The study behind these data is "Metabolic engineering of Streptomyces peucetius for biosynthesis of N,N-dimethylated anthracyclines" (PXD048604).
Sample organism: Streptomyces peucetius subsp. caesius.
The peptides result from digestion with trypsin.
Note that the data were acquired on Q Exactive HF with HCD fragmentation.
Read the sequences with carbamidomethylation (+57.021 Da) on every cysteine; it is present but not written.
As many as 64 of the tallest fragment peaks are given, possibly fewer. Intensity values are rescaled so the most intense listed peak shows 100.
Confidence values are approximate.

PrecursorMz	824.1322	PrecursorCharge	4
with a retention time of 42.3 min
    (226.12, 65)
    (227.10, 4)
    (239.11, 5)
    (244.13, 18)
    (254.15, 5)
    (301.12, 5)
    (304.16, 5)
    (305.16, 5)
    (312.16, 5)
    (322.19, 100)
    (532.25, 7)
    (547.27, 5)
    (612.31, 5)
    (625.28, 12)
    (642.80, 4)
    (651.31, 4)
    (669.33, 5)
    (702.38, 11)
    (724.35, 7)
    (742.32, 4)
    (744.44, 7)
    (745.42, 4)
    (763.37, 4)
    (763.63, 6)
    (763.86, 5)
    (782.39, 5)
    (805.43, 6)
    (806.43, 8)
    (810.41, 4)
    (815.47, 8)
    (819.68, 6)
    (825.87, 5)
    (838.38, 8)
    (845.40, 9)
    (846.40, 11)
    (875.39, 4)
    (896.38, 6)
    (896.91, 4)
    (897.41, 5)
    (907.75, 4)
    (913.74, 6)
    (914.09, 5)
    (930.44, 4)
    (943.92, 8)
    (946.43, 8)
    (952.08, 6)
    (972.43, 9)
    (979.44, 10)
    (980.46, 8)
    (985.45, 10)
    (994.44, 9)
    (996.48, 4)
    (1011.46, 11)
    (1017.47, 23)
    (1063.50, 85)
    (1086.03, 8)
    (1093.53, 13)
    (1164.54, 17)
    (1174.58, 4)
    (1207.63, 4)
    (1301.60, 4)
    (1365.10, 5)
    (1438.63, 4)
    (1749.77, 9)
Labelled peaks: y2 +FR 322.19; y5 +GMD 625.28; y6 +V 724.35; y7 +N 838.38; y9 +PQ 1063.50; y9(2+) 532.25; y10 +T 1164.54; y11 +H 1301.60; y11(2+) 651.31; y17(2+) 979.44; y25(3+) 913.74; y26(3+) +D 952.08; y28(3+) +PV 1017.47; b2 +DK 244.13; y2-NH3 305.16; y11-NH3(2+) 642.80; b2-H2O 226.12; b2-NH3 227.10; b18-H2O(2+) 930.44; int(HT) 239.11; int(PVD) 312.16; int(PVDGSR) 612.31
What it could be: {"DKPVDGSRPTPADSSGYFDHTPQNVGMDFR": "90%"}
PTMs: none
Chemical formula: C141H209N41O49S
Theoretical neutral mass: 3292.4844 Da
Error: +4.7 ppm
Share of listed intensity explained: 60%
Cleavages seen: 11 of 29
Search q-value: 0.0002
From protein: Glutamine synthetase family protein (OGH68_09860, A0ABY6I7N5)
Protein's organism: Streptomyces peucetius
Measured neutral mass: 3292.500 Da
Order not shown by the fragments: D1-K2, P3-V4, G6-D13, S14-D19, P22-Q23, G26-D28, F29-R30